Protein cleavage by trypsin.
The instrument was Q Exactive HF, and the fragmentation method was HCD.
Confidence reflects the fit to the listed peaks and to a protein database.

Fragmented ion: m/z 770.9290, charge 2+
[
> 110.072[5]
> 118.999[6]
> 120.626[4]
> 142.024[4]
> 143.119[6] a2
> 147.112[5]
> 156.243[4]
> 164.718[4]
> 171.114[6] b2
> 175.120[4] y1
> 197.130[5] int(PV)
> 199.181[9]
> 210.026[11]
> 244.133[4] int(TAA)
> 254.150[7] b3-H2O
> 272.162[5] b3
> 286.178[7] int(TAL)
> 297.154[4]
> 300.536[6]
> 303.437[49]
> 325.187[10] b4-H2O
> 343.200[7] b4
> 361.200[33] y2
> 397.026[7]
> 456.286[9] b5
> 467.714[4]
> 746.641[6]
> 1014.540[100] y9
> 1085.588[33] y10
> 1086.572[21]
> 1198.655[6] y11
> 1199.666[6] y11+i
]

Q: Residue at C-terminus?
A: Arginine, symbol R.

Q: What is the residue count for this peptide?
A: 15 residues in total.

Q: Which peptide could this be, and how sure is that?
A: AVTALAPVVTAADWR [0.99]

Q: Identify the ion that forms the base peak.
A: m/z: 1014.540 | Ion: y9 | Description: the last 9 residues (PVVTAADWR), charge 1+

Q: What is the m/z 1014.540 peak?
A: m/z: 1014.540 | Ion: y9 | Description: the last 9 residues (PVVTAADWR), charge 1+

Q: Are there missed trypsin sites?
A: The peptide contains none.

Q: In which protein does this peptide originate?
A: PUM-HD domain-containing protein (Dvir\GJ15324, B4MCX2), residues 485 to 499.